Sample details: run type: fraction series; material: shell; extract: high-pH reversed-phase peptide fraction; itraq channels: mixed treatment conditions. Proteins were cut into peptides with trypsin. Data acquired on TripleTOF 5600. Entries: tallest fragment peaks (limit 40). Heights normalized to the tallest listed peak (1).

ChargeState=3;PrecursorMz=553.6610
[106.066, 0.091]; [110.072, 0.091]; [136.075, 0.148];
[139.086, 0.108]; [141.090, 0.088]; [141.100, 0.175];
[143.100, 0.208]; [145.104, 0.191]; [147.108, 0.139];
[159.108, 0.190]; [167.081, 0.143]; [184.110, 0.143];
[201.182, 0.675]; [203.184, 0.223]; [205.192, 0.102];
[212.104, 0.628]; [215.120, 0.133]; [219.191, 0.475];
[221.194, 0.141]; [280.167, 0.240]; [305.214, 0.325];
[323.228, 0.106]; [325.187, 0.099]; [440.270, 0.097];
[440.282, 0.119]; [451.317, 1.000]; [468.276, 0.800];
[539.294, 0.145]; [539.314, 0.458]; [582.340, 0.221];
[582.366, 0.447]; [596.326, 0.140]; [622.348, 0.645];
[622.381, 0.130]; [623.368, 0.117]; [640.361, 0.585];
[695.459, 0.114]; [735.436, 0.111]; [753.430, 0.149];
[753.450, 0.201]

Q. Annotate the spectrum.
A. 451.317 y1, 582.366 y2, 468.276 b1, 539.314 b2, 640.361 b3, 753.450 b4, 622.348 b3-H2O, 735.436 b4-H2O, 440.282 a1, 184.110 internal PN-CO, 212.104 internal PN, 325.187 internal LPN, 136.075 imm Y, 305.214 intact tag

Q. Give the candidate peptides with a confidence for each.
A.
- [iTRAQ8plex]-YATLPNIMK[iTRAQ8plex]	99%

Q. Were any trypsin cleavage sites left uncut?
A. The peptide contains none.

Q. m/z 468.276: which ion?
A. m/z 468.276: b1, the first residue (Y), charge 1+.